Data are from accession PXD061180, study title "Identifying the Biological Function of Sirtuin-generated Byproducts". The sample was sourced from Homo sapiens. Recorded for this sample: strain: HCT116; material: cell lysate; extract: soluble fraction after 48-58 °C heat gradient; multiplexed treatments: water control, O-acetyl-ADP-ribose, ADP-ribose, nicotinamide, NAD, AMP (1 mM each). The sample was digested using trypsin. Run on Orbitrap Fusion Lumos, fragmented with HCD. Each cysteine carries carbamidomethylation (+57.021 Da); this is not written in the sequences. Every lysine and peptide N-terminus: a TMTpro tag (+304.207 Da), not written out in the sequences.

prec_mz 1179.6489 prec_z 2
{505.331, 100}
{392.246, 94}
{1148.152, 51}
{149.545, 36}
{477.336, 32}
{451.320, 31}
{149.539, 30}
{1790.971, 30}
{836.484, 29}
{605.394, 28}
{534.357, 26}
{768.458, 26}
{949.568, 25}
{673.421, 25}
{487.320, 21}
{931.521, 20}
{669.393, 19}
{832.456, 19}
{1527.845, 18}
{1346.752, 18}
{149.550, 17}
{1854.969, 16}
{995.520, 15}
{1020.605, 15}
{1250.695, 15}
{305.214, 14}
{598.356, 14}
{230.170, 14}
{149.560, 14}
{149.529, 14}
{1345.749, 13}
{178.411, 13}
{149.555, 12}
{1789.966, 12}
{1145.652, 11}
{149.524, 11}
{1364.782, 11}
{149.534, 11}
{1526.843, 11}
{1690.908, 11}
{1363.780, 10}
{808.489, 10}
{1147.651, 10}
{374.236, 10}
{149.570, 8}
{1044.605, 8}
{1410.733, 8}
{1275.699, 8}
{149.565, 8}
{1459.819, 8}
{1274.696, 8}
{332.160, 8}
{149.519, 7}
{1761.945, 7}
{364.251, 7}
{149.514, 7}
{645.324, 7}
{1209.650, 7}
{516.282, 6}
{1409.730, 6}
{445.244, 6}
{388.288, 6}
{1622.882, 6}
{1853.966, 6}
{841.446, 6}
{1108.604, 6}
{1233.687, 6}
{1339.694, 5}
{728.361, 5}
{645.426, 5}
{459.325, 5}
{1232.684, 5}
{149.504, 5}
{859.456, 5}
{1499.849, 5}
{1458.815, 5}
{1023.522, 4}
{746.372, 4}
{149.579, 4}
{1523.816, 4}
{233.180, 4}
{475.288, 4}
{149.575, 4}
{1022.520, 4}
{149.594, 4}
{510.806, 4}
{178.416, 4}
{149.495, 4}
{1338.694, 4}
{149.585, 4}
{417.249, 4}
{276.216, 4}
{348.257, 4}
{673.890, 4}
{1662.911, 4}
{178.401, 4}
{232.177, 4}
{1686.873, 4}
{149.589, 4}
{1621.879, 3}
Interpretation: SIPAYLAETLYYAM(+15.99)K, almost certain, 99%
Mods: oxidation on M14; Calculated mass: 2357.2838 Da; Explained intensity: 62%; Backbone bonds with an ion: 13 of 14; Protein match: Annexin A5 (ANXA5, P08758); Residues: 246-260; Measured neutral mass: 2357.283 Da
Explained peaks:
- y1 +K, 451.32
- y2 +M(+15.99), 598.36
- y3 +A, 669.39
- y4 +Y, 832.46
- y5 +Y, 995.52
- y6 +L, 1108.60
- y7 +T, 1209.65
- y8 +E, 1338.69
- y9 +A, 1409.73
- y13, 1853.97
- b1 +S, 392.25
- b2 +I, 505.33
- b4 +PA, 673.42
- b5 +Y, 836.48
- b6 +L, 949.57
- b7 +A, 1020.61
- b9 +ET, 1250.70
- b10 +L, 1363.78
- b11 +Y, 1526.84
- y2-CH4SO, 534.36
- y3-CH4SO, 605.39
- y4-CH4SO, 768.46
- y5-CH4SO, 931.52
- y6-CH4SO, 1044.61
- y7-CH4SO, 1145.65
- y8-CH4SO, 1274.70
- y10-CH4SO, 1458.82
- y11-CH4SO, 1621.88
- y13-CH4SO, 1789.97
- b2-H2O, 487.32
- b9-H2O, 1232.68
- a1, 364.25
- a2, 477.34
- a4, 645.43
- a5, 808.49
- precursor-CH4SO 2+, 1147.65
- int PAY, 332.16
- int IPAY, 445.24
- int PAYLA, 516.28
- int PAYLAE, 645.32
- whole tag, 305.21
- b9-H2O isotope, 1233.69
- y8-CH4SO isotope, 1275.70
- y8 isotope, 1339.69
- b10 isotope, 1364.78
- y9 isotope, 1410.73
- y10-CH4SO isotope, 1459.82
- b11 isotope, 1527.85
- y11-CH4SO isotope, 1622.88